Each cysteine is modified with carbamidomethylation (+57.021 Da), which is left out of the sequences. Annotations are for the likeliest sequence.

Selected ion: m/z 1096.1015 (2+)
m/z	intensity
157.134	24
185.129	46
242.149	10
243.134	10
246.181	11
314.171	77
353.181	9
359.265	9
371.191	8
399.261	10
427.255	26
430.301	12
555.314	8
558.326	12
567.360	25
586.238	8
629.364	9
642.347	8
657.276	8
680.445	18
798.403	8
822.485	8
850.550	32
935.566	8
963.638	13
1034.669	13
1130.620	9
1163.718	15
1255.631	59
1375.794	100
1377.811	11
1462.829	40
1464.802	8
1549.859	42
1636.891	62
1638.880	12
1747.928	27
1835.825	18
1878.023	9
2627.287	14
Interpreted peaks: y(2) +VK = 246.181 | y(3) +I = 359.265 | y(4) +A = 430.301 | y(5) +H = 567.360 | y(6) +L = 680.445 | y(8) +GL = 850.550 | y(9) +I = 963.638 | y(10) +A = 1034.669 | y(11) +E = 1163.718 | y(13) +PD = 1375.794 | y(14) +S = 1462.829 | y(15) +S = 1549.859 | y(16) +S = 1636.891 | y(18) +IQ = 1878.023 | b(2) +AL = 185.129 | b(3) +E = 314.171 | b(4) +I = 427.255 | b(5) +Q = 555.314 | b(6) +S = 642.347 | y(17)-17 = 1747.928 | b(8)-18 = 798.403 | a(2) = 157.134 | a(4) = 399.261 | IQ internal = 242.149 | LE internal = 243.134 | EIQ-18 internal = 353.181 | EIQ internal = 371.191
Top hit: ALEIQSSSPDEAIGLLHAIVK
Est. probability: 99%
Elemental formula: C97H163N25O32 | Precursor mass error: -0.5 ppm | Intensity explained: 79% | Source protein: PCI domain-containing protein (NEMVEDRAFT_v1g219029, A7SXG5) | Location: 8-28 | Order not fixed by the main ion series: A1-L2, P9-D10, G14-L15, V20-K21

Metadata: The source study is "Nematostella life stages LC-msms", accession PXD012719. The sample material stems from Nematostella vectensis. Protease used: trypsin. Spectra from Q Exactive. Fragment peaks have been charge-reduced to 1+ wherever their charge could be determined.